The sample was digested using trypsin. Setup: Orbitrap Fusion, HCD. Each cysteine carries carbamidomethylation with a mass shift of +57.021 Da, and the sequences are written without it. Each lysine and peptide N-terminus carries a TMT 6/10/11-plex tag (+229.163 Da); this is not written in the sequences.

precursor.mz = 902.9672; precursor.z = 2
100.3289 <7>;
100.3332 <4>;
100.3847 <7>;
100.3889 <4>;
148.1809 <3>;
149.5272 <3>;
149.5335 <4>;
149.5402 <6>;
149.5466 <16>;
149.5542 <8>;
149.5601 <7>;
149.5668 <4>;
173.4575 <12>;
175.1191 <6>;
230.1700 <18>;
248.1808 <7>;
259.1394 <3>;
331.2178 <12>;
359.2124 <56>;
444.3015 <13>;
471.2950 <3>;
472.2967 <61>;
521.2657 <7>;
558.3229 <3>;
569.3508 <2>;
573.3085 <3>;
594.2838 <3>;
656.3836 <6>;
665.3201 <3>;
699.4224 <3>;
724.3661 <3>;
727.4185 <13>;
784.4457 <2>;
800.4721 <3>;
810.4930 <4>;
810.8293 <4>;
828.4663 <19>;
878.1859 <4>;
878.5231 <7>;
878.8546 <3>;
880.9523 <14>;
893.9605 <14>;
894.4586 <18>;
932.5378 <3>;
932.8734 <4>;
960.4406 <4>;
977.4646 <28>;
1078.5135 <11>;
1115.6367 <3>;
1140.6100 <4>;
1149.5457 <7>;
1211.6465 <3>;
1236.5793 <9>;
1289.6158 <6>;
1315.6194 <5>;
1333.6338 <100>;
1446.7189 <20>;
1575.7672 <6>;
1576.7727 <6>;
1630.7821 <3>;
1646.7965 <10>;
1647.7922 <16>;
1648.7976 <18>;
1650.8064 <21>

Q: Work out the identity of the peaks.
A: 175.1191 (y1 +R); 594.2838 (y6); 665.3201 (y7 +A); 977.4646 (y10 +PNT); 1078.5135 (y11 +T); 1149.5457 (y12 +A); 1236.5793 (y13 +S); 1333.6338 (y14 +P); 1446.7189 (y15 +L); 359.2124 (b1 +E); 472.2967 (b2 +L); 569.3508 (b3 +P); 656.3836 (b4 +S); 727.4185 (b5 +A); 828.4663 (b6 +T); 1140.6100 (b9 +PNT); 1211.6465 (b10 +A); 259.1394 (y2-NH3); 960.4406 (y10-NH3); 1315.6194 (y14-H2O); 331.2178 (a1); 444.3015 (a2); 699.4224 (a5); 800.4721 (a6); 893.9605 (p-H2O 2+); 894.4586 (p-NH3 2+); 230.1700 (cleaved tag)

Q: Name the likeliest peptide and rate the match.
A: ELPSATPNTAGSSSTR (99%)

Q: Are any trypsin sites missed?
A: No, none.

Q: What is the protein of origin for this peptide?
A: Protein MENT (MENT, Q9BUN1), residues 123 to 138.